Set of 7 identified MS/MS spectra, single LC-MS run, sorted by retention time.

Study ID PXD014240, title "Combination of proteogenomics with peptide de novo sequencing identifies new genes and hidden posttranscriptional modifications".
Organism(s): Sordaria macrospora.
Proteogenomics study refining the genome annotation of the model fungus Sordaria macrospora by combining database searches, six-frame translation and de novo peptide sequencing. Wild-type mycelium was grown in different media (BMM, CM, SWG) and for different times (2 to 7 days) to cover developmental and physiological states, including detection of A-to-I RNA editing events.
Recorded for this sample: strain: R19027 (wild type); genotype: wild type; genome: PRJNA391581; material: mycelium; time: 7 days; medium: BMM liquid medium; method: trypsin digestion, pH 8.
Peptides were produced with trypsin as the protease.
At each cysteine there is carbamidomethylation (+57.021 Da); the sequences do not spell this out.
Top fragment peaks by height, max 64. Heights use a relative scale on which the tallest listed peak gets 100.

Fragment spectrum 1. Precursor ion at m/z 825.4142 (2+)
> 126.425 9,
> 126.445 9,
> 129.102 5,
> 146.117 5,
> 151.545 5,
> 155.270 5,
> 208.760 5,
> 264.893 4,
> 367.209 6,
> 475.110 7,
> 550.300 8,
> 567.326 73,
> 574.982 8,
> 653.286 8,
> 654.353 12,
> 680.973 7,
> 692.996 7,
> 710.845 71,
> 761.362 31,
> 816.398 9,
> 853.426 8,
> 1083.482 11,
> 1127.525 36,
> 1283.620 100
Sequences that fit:
1. KTHGVCNQASPPTPR 90%
Bond coverage: 6 of 14
Assignments:
> 126.425 9 "?",
> 126.445 9 "?",
> 129.102 5 "?",
> 146.117 5 "?",
> 151.545 5 "?",
> 155.270 5 "?",
> 208.760 5 "?",
> 264.893 4 "?",
> 367.209 6 "b3",
> 475.110 7 "?",
> 550.300 8 "y5-NH3",
> 567.326 73 "y5",
> 574.982 8 "?",
> 653.286 8 "?",
> 654.353 12 "y6",
> 680.973 7 "?",
> 692.996 7 "?",
> 710.845 71 "y13++",
> 761.362 31 "y14++",
> 816.398 9 "precursor-H2O++",
> 853.426 8 "?",
> 1083.482 11 "b10",
> 1127.525 36 "y10",
> 1283.620 100 "y12"

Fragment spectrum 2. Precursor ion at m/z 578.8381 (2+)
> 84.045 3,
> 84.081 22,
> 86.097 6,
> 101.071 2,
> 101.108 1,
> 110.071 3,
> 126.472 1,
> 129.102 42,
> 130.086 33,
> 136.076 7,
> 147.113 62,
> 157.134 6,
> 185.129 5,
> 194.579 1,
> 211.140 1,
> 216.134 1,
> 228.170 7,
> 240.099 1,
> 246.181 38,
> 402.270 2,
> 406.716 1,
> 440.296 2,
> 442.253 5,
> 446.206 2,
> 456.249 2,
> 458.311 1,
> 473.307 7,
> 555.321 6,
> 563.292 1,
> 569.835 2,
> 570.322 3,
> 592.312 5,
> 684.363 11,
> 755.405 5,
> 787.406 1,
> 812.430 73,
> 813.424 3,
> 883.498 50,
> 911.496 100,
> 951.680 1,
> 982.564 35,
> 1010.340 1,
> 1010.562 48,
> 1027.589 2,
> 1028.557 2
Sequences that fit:
1. ALVRDEAGVVK 99%
Bond coverage: 8 of 10
Assignments:
> 84.045 3 "imm. E-H2O",
> 84.081 22 "imm. K-NH3",
> 86.097 6 "imm. L/I",
> 101.071 2 "?",
> 101.108 1 "imm. K",
> 110.071 3 "?",
> 126.472 1 "?",
> 129.102 42 "y1-H2O",
> 130.086 33 "y1-NH3",
> 136.076 7 "?",
> 147.113 62 "y1",
> 157.134 6 "a2",
> 185.129 5 "b2",
> 194.579 1 "?",
> 211.140 1 "?",
> 216.134 1 "?",
> 228.170 7 "y2-H2O",
> 240.099 1 "?",
> 246.181 38 "y2",
> 402.270 2 "y4",
> 406.716 1 "b8++",
> 440.296 2 "b4",
> 442.253 5 "?",
> 446.206 2 "?",
> 456.249 2 "b9++",
> 458.311 1 "?",
> 473.307 7 "y5",
> 555.321 6 "b5",
> 563.292 1 "?",
> 569.835 2 "precursor-H2O++",
> 570.322 3 "precursor-NH3++",
> 592.312 5 "?",
> 684.363 11 "b6",
> 755.405 5 "b7",
> 787.406 1 "?",
> 812.430 73 "b8",
> 813.424 3 "?",
> 883.498 50 "a9",
> 911.496 100 "b9",
> 951.680 1 "?",
> 982.564 35 "a10",
> 1010.340 1 "?",
> 1010.562 48 "b10",
> 1027.589 2 "?",
> 1028.557 2 "?"

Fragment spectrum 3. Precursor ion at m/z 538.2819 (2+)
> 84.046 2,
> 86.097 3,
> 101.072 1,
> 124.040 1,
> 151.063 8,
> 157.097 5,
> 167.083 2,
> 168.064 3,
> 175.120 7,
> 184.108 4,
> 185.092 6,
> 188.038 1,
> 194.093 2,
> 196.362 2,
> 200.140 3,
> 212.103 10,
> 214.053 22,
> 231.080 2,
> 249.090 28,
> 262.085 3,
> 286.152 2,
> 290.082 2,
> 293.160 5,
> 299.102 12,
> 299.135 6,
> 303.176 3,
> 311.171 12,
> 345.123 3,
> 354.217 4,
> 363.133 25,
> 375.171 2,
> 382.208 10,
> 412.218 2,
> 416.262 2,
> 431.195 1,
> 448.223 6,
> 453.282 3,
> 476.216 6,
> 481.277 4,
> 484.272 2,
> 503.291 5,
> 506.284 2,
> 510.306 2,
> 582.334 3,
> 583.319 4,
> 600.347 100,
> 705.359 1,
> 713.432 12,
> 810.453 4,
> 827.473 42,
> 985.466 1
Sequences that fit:
1. TM[+15.9949]NLPSLQR 99%
Bond coverage: 7 of 8
Assignments:
> 84.046 2 "imm. Q-NH3",
> 86.097 3 "imm. L/I",
> 101.072 1 "imm. Q",
> 124.040 1 "?",
> 151.063 8 "?",
> 157.097 5 "?",
> 167.083 2 "?",
> 168.064 3 "?",
> 175.120 7 "y1",
> 184.108 4 "?",
> 185.092 6 "b2-CH4SO",
> 188.038 1 "?",
> 194.093 2 "?",
> 196.362 2 "?",
> 200.140 3 "?",
> 212.103 10 "?",
> 214.053 22 "?",
> 231.080 2 "b2-H2O",
> 249.090 28 "b2",
> 262.085 3 "internal M[+15.9949]N",
> 286.152 2 "y2-NH3",
> 290.082 2 "?",
> 293.160 5 "?",
> 299.102 12 "?",
> 299.135 6 "b3-CH4SO",
> 303.176 3 "y2",
> 311.171 12 "?",
> 345.123 3 "b3-H2O",
> 354.217 4 "?",
> 363.133 25 "b3",
> 375.171 2 "internal M[+15.9949]NL",
> 382.208 10 "?",
> 412.218 2 "b4-CH4SO",
> 416.262 2 "y3",
> 431.195 1 "?",
> 448.223 6 "a4",
> 453.282 3 "?",
> 476.216 6 "b4",
> 481.277 4 "?",
> 484.272 2 "?",
> 503.291 5 "y4",
> 506.284 2 "precursor-CH4SO++",
> 510.306 2 "?",
> 582.334 3 "y5-H2O",
> 583.319 4 "y5-NH3",
> 600.347 100 "y5",
> 705.359 1 "?",
> 713.432 12 "y6",
> 810.453 4 "y7-NH3",
> 827.473 42 "y7",
> 985.466 1 "?"

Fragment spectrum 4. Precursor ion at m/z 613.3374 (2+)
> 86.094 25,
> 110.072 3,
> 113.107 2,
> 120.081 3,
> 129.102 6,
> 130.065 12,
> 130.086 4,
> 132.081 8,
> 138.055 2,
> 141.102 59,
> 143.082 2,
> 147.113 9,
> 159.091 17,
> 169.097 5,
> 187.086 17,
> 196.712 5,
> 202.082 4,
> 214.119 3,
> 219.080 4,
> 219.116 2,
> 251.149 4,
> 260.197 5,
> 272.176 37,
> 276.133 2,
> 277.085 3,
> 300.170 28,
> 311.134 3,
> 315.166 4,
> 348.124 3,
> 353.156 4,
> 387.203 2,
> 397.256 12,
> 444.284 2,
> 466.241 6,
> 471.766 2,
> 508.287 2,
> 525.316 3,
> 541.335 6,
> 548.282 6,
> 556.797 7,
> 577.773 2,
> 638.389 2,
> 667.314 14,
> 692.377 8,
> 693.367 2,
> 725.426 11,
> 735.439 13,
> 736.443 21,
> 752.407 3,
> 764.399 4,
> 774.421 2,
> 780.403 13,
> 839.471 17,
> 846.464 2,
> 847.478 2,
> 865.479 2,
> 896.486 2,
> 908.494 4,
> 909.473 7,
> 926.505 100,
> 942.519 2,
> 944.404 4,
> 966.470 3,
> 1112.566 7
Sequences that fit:
1. LWSNLSQHIK 99%
Bond coverage: 8 of 9
Assignments:
> 86.094 25 "imm. L/I",
> 110.072 3 "imm. H",
> 113.107 2 "?",
> 120.081 3 "?",
> 129.102 6 "y1-H2O",
> 130.065 12 "?",
> 130.086 4 "y1-NH3",
> 132.081 8 "?",
> 138.055 2 "?",
> 141.102 59 "?",
> 143.082 2 "?",
> 147.113 9 "y1",
> 159.091 17 "imm. W",
> 169.097 5 "?",
> 187.086 17 "?",
> 196.712 5 "?",
> 202.082 4 "internal SN",
> 214.119 3 "?",
> 219.080 4 "?",
> 219.116 2 "?",
> 251.149 4 "internal HI",
> 260.197 5 "y2",
> 272.176 37 "a2",
> 276.133 2 "?",
> 277.085 3 "?",
> 300.170 28 "b2",
> 311.134 3 "?",
> 315.166 4 "internal SNL",
> 348.124 3 "?",
> 353.156 4 "internal SQH",
> 387.203 2 "b3",
> 397.256 12 "y3",
> 444.284 2 "?",
> 466.241 6 "internal LSQH",
> 471.766 2 "?",
> 508.287 2 "y4-NH3",
> 525.316 3 "y4",
> 541.335 6 "?",
> 548.282 6 "y9-NH3++",
> 556.797 7 "y9++",
> 577.773 2 "?",
> 638.389 2 "?",
> 667.314 14 "?",
> 692.377 8 "?",
> 693.367 2 "?",
> 725.426 11 "y6",
> 735.439 13 "?",
> 736.443 21 "?",
> 752.407 3 "?",
> 764.399 4 "?",
> 774.421 2 "?",
> 780.403 13 "?",
> 839.471 17 "y7",
> 846.464 2 "?",
> 847.478 2 "?",
> 865.479 2 "?",
> 896.486 2 "?",
> 908.494 4 "y8-H2O",
> 909.473 7 "y8-NH3",
> 926.505 100 "y8",
> 942.519 2 "?",
> 944.404 4 "?",
> 966.470 3 "b8",
> 1112.566 7 "?"

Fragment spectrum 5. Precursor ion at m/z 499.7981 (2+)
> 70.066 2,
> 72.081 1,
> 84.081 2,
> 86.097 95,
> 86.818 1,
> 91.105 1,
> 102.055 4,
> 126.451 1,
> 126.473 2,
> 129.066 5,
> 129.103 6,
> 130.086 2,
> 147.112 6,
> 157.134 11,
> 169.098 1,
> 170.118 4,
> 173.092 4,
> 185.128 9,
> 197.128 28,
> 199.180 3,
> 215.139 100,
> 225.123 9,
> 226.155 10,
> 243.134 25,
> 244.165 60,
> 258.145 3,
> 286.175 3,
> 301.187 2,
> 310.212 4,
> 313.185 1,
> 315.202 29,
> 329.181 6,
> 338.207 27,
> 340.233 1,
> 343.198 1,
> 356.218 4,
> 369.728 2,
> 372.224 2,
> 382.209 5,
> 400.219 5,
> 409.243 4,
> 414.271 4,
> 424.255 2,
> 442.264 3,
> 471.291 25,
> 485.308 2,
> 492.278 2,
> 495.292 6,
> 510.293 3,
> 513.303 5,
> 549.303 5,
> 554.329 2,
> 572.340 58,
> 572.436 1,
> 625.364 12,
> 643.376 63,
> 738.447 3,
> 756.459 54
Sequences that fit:
1. EILATGVAPK 99%
Bond coverage: 8 of 9
Assignments:
> 70.066 2 "imm. P",
> 72.081 1 "imm. V",
> 84.081 2 "imm. K-NH3",
> 86.097 95 "imm. L/I",
> 86.818 1 "?",
> 91.105 1 "?",
> 102.055 4 "a1",
> 126.451 1 "?",
> 126.473 2 "?",
> 129.066 5 "?",
> 129.103 6 "y1-H2O",
> 130.086 2 "y1-NH3",
> 147.112 6 "y1",
> 157.134 11 "internal LA-CO",
> 169.098 1 "internal AP",
> 170.118 4 "?",
> 173.092 4 "internal AT",
> 185.128 9 "internal LA",
> 197.128 28 "?",
> 199.180 3 "?",
> 215.139 100 "a2",
> 225.123 9 "b2-H2O",
> 226.155 10 "y2-H2O",
> 243.134 25 "b2",
> 244.165 60 "y2",
> 258.145 3 "internal TGV",
> 286.175 3 "internal LAT",
> 301.187 2 "?",
> 310.212 4 "?",
> 313.185 1 "y7-H2O++",
> 315.202 29 "y3",
> 329.181 6 "internal ATGV",
> 338.207 27 "b3-H2O",
> 340.233 1 "?",
> 343.198 1 "internal LATG",
> 356.218 4 "b3",
> 369.728 2 "y8-H2O++",
> 372.224 2 "?",
> 382.209 5 "?",
> 400.219 5 "?",
> 409.243 4 "b4-H2O",
> 414.271 4 "y4",
> 424.255 2 "?",
> 442.264 3 "?",
> 471.291 25 "y5",
> 485.308 2 "?",
> 492.278 2 "?",
> 495.292 6 "?",
> 510.293 3 "b5-H2O",
> 513.303 5 "?",
> 549.303 5 "?",
> 554.329 2 "y6-H2O",
> 572.340 58 "y6",
> 572.436 1 "?",
> 625.364 12 "y7-H2O",
> 643.376 63 "y7",
> 738.447 3 "y8-H2O",
> 756.459 54 "y8"

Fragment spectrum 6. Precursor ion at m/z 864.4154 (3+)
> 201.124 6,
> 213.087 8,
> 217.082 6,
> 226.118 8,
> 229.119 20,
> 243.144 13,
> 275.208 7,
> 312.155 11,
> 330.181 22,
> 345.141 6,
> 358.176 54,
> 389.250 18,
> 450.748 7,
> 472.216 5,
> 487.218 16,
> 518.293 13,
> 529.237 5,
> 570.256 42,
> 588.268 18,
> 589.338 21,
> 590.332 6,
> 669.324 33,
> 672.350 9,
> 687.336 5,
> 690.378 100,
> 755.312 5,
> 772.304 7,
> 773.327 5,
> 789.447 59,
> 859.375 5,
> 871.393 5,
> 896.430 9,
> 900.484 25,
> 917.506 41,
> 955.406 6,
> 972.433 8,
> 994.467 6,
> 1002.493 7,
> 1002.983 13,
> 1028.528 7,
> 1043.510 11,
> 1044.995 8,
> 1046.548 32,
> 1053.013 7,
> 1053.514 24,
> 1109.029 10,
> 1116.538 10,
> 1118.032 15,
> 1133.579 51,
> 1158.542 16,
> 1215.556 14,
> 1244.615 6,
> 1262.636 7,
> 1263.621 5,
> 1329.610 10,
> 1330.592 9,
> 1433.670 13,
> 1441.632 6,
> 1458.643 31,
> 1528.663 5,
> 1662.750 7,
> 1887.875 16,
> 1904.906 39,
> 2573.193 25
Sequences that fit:
1. [-17.0265]-QFVETVNKNDGNESEQVTAENKK 99%
Bond coverage: 18 of 22
Assignments:
> 201.124 6 "internal TV",
> 213.087 8 "?",
> 217.082 6 "internal ES",
> 226.118 8 "?",
> 229.119 20 "internal VE",
> 243.144 13 "internal NK",
> 275.208 7 "y2",
> 312.155 11 "?",
> 330.181 22 "a3",
> 345.141 6 "internal SEQ",
> 358.176 54 "b3",
> 389.250 18 "y3",
> 450.748 7 "y8-NH3++",
> 472.216 5 "internal NKND",
> 487.218 16 "b4",
> 518.293 13 "y4",
> 529.237 5 "?",
> 570.256 42 "b5-H2O",
> 588.268 18 "b5",
> 589.338 21 "y5",
> 590.332 6 "?",
> 669.324 33 "b6-H2O",
> 672.350 9 "?",
> 687.336 5 "b6",
> 690.378 100 "y6",
> 755.312 5 "?",
> 772.304 7 "?",
> 773.327 5 "?",
> 789.447 59 "y7",
> 859.375 5 "?",
> 871.393 5 "?",
> 896.430 9 "?",
> 900.484 25 "y8-NH3",
> 917.506 41 "y8",
> 955.406 6 "?",
> 972.433 8 "?",
> 994.467 6 "?",
> 1002.493 7 "y18++",
> 1002.983 13 "?",
> 1028.528 7 "y9-H2O",
> 1043.510 11 "b9",
> 1044.995 8 "?",
> 1046.548 32 "y9",
> 1053.013 7 "y19++",
> 1053.514 24 "?",
> 1109.029 10 "y20-NH3++",
> 1116.538 10 "y10-NH3",
> 1118.032 15 "?",
> 1133.579 51 "y10",
> 1158.542 16 "b10",
> 1215.556 14 "b11",
> 1244.615 6 "y11-H2O",
> 1262.636 7 "y11",
> 1263.621 5 "?",
> 1329.610 10 "b12",
> 1330.592 9 "?",
> 1433.670 13 "y13",
> 1441.632 6 "b13-NH3",
> 1458.643 31 "b13",
> 1528.663 5 "b14-NH3",
> 1662.750 7 "y15",
> 1887.875 16 "y17-NH3",
> 1904.906 39 "y17",
> 2573.193 25 "?"

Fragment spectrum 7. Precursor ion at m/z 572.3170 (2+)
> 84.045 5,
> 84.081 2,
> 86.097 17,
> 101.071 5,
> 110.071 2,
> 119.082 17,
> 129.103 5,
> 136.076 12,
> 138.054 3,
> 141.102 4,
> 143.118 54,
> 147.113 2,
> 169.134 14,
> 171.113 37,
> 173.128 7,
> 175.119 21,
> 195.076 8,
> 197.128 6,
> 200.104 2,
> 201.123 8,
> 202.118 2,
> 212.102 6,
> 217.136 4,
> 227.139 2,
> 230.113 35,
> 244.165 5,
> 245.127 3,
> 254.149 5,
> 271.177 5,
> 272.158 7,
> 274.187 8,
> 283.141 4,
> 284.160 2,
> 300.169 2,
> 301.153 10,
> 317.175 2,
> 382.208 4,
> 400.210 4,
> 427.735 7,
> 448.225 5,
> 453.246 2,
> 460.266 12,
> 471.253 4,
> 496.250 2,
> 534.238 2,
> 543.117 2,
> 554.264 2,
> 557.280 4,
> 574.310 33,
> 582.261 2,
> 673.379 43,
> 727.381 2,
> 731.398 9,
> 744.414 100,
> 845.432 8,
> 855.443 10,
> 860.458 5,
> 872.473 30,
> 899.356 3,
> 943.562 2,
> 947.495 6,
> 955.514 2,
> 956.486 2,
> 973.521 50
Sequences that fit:
1. AVTQAVNWVR 99%
Bond coverage: 8 of 9
Assignments:
> 84.045 5 "imm. Q-NH3",
> 84.081 2 "?",
> 86.097 17 "?",
> 101.071 5 "imm. Q",
> 110.071 2 "?",
> 119.082 17 "?",
> 129.103 5 "?",
> 136.076 12 "?",
> 138.054 3 "?",
> 141.102 4 "?",
> 143.118 54 "a2",
> 147.113 2 "?",
> 169.134 14 "?",
> 171.113 37 "b2",
> 173.128 7 "internal VT-CO",
> 175.119 21 "y1",
> 195.076 8 "?",
> 197.128 6 "?",
> 200.104 2 "internal QA",
> 201.123 8 "internal VT",
> 202.118 2 "internal TQ-CO",
> 212.102 6 "internal TQ-H2O",
> 217.136 4 "?",
> 227.139 2 "?",
> 230.113 35 "internal TQ",
> 244.165 5 "a3",
> 245.127 3 "?",
> 254.149 5 "b3-H2O",
> 271.177 5 "?",
> 272.158 7 "b3",
> 274.187 8 "y2",
> 283.141 4 "internal TQA-H2O",
> 284.160 2 "?",
> 300.169 2 "?",
> 301.153 10 "internal TQA",
> 317.175 2 "?",
> 382.208 4 "b4-H2O",
> 400.210 4 "?",
> 427.735 7 "?",
> 448.225 5 "?",
> 453.246 2 "b5-H2O",
> 460.266 12 "y3",
> 471.253 4 "b5",
> 496.250 2 "?",
> 534.238 2 "?",
> 543.117 2 "?",
> 554.264 2 "?",
> 557.280 4 "y4-NH3",
> 574.310 33 "y4",
> 582.261 2 "?",
> 673.379 43 "y5",
> 727.381 2 "y6-NH3",
> 731.398 9 "?",
> 744.414 100 "y6",
> 845.432 8 "?",
> 855.443 10 "y7-NH3",
> 860.458 5 "?",
> 872.473 30 "y7",
> 899.356 3 "?",
> 943.562 2 "?",
> 947.495 6 "?",
> 955.514 2 "y8-H2O",
> 956.486 2 "y8-NH3",
> 973.521 50 "y8"